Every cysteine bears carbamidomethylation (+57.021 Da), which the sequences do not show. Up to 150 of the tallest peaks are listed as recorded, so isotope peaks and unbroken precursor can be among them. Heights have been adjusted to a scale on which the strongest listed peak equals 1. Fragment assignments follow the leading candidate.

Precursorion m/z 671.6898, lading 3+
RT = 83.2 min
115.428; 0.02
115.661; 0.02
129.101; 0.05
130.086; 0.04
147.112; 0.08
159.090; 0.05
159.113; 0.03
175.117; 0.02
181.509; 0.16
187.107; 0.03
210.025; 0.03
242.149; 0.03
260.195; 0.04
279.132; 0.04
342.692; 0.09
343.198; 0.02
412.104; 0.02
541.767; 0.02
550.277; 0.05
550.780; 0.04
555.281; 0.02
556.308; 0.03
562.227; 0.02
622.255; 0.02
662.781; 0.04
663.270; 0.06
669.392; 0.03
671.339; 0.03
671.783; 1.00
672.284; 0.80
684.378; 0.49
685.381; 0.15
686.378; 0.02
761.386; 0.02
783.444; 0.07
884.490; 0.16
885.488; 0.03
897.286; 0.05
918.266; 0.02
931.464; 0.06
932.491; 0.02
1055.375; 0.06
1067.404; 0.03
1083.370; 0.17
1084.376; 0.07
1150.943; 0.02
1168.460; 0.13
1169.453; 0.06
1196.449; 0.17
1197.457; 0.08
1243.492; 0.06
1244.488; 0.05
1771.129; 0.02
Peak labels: y1 at 175.117; y6 at 684.378; y6++ at 342.692; y8 at 884.490; b2 at 187.107; b5 at 556.308; b6 at 669.392; a2 at 159.113; y6++ iso1 at 343.198; y6 iso1 at 685.381; y6 iso2 at 686.378; y8 iso1 at 885.488
Match: SVLQQIGGCSVTVPANVQR (prob. 90%)
Modified residues: only the fixed ones | Elemental formula: C84H145N27O28S | Monoisotopic mass: 2012.0473 Da | Cleavages seen: 6 of 18 | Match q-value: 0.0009 | Taxon: Homo sapiens | Neutral mass: 2012.048 Da | Peptide ends: one end was not made by the enzyme | Order not fixed by the main ion series: S1-V2, L3-Q5, G7-V11, T12-V13, P14-Q18

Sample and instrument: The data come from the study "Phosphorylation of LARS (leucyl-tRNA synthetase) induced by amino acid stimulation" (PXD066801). The sample was prepared from Homo sapiens. Sample conditions: strain: HEK293T; material: cells; genotype: overexpression of FLAG-tagged LARS; extract: anti-FLAG affinity purification, in-gel digest of LARS band. Digested with trypsin. Measured on Orbitrap Eclipse.